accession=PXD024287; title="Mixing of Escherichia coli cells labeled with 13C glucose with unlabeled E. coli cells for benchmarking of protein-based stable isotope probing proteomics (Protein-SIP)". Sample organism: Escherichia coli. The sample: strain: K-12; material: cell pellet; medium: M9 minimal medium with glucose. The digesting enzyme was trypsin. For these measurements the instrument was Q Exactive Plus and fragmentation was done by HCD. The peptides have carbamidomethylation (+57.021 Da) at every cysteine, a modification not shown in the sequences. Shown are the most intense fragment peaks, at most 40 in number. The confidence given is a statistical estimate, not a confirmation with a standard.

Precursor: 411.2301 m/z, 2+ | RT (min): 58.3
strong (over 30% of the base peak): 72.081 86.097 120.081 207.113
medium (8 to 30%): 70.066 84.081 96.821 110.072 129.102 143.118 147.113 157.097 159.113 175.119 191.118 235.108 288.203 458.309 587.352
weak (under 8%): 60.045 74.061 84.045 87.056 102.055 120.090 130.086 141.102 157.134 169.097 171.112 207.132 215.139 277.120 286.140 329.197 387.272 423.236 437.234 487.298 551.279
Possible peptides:
#1 SFEAVIR	0.99
Mods: none; Mass error: +1.6 ppm; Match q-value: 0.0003; Protein match: Relaxosome protein TraY (traY, P06627)
Fragment matches:
a1 60.045
immonium V 72.081
immonium E-H2O 84.045
immonium L/I 86.097
immonium E 102.055
immonium F 120.081
int AV-CO 143.118
int AV 171.112
y1 175.119
a2 207.113
b2 235.108
int FE 277.120
y2 288.203
y3 387.272
y4 458.309
y5 587.352